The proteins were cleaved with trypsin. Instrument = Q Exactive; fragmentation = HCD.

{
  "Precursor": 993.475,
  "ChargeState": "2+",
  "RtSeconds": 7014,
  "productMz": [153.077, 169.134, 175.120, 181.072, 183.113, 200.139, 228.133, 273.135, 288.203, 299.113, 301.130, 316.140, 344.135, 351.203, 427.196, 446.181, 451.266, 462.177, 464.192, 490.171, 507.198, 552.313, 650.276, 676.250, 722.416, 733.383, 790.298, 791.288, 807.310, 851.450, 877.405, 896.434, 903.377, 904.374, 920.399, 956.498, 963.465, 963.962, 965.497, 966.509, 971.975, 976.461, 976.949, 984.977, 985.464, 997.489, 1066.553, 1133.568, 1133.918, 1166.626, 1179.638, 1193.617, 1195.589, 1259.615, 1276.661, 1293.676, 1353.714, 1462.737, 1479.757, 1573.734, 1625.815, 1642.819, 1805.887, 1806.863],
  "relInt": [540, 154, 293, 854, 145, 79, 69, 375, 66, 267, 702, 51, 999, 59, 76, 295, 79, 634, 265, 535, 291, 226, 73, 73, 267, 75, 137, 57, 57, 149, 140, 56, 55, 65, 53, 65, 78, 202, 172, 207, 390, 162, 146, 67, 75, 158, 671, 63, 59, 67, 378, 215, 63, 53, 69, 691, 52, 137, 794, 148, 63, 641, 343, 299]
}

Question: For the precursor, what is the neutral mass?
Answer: That works out to 1984.935 Da: (m/z − 1.00728) × 2.

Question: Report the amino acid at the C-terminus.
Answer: The residue is arginine (R).

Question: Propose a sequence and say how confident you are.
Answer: [+43.0058]-HYYWNLTNEGITYLR (confidence 90%)

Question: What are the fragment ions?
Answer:
153.077: a1
175.120: y1
181.072: b1
200.139: internal-NL-CO
228.133: internal-NL
273.135: internal-WN-CO
288.203: y2
301.130: internal-WN
316.140: a2
344.135: b2
451.266: y3
464.192: internal-YWN
507.198: b3
552.313: y4
722.416: y6
790.298: b5-NH3
807.310: b5
903.377: b6-NH3
920.399: b6
965.497: y8
1066.553: y9
1179.638: y10
1276.661: y11-NH3
1293.676: y11
1462.737: y12-NH3
1479.757: y12
1642.819: y13
1805.887: y14